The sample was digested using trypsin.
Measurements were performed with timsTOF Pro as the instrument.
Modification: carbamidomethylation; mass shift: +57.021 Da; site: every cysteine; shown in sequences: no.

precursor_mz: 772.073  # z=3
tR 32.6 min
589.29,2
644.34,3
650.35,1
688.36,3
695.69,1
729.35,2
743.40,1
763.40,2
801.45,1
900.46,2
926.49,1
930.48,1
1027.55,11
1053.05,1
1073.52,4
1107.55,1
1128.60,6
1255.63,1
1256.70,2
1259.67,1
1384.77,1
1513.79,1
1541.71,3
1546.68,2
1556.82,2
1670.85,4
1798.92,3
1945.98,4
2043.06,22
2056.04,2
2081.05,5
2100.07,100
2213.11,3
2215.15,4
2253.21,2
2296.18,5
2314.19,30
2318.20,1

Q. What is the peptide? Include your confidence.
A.
- TIGPFQDALDKTPELVEQANK: near certain

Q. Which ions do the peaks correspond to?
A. 2100.07 y19, 2314.19 parent, 2043.06 y18, 1027.55 y9, 1128.60 y10, 1670.85 y15, 1945.98 y17, 644.34 b6, 2213.11 y20, 1798.92 y16, 688.36 y6, 589.29 y5, 1256.70 y11, 930.48 y8, 801.45 y7

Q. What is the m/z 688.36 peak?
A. Identity of m/z 688.36: y6 - the last 6 residues (VEQANK), charge 1+.

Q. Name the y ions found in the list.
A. y5, y6, y7, y8, y9, y10, y11, y15, y16, y17, y18, y19 and y20.

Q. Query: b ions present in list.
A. b6.

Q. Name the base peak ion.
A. m/z 2100.07 is labelled y19, which refers to the last 19 residues (GPFQDALDKTPELVEQANK), charge 1+.